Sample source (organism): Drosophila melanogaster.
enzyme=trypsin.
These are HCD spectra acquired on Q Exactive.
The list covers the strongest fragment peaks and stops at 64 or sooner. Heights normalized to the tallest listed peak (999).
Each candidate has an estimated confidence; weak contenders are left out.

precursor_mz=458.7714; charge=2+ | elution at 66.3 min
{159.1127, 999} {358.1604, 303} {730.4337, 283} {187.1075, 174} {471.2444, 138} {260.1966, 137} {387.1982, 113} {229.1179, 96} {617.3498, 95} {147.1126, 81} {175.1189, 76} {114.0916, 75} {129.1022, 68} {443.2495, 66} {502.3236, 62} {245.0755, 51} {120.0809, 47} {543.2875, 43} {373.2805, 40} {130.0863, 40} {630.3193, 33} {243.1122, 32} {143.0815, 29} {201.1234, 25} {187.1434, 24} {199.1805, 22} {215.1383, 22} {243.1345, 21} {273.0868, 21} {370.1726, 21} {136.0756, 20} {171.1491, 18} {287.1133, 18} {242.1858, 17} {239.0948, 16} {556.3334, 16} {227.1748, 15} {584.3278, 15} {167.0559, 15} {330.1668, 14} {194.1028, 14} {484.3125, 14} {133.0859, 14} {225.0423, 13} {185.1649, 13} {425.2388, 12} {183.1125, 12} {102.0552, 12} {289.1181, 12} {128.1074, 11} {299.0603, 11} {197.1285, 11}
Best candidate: SVLDEIIK
Assignment confidence: 99%
Elemental formula: C41H73N9O14; Monoisotopic mass: 915.5277 Da; Precursor mass error: +0.6 ppm; Matched intensity: 76%; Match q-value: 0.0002; Protein: RE65257p (kin17, Q8SXR2); Protein's organism: Drosophila melanogaster; Measured neutral mass: 915.528 Da; Stretches of unproven order: S1-V2
Peak labels:
ion	m/z
immonium E	102.0552
y1-18	129.1022
y1-17	130.0863
y1	147.1126
a2	159.1127
b2	187.1075
int(II-28)	199.1805
int(LD-28)	201.1234
int(EI-28)	215.1383
int(II)	227.1748
int(LD)	229.1179
y2-18	242.1858
int(EI)	243.1345
int(DE)	245.0755
y2	260.1966
int(LDE)	358.1604
y3	373.2805
int(LDEI)	471.2444
y4-18	484.3125
y4	502.3236
y5	617.3498
y6	730.4337